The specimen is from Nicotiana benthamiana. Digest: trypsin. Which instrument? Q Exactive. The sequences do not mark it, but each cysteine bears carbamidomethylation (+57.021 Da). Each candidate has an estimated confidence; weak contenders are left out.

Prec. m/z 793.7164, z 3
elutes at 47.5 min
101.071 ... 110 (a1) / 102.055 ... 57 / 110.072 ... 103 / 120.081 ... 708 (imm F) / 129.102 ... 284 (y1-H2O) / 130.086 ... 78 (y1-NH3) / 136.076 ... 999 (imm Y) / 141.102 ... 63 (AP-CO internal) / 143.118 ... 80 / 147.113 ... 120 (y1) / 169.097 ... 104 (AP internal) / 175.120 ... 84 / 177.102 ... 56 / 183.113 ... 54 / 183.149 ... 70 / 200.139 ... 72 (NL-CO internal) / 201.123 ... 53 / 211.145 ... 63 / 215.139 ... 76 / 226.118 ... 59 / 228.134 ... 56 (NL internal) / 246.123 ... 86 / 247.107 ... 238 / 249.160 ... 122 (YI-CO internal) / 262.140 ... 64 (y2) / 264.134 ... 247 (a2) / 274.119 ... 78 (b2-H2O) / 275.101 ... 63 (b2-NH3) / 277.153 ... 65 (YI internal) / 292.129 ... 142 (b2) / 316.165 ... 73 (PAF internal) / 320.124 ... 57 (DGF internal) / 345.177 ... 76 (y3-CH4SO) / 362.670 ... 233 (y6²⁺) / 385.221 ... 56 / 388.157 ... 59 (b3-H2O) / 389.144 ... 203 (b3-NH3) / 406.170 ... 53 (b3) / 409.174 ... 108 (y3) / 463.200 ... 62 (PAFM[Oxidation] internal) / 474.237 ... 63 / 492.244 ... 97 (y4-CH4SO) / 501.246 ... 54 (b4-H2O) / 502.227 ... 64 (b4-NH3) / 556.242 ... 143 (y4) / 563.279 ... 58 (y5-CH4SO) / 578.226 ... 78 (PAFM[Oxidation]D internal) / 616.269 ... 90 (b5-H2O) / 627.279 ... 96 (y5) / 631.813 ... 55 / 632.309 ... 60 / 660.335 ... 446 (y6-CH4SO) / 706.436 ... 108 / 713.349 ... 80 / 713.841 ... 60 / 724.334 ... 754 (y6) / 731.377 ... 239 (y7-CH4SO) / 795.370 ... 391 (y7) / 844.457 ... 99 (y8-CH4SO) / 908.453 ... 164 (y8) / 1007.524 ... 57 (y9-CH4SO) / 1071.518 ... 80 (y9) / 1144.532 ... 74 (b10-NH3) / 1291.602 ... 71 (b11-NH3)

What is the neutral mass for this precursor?
Evaluating 3 × (m/z − 1.00728) gives 2378.127 Da.

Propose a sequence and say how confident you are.
QYNLDNKLDGFYIAPAFM[Oxidation]DK, probability 0.99

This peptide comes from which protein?
Ribulose bisphosphate carboxylase/oxygenase activase 1, chloroplastic (Q40460, Nicotiana tabacum), residues 125 to 144; number of other genes with the same peptide: 2.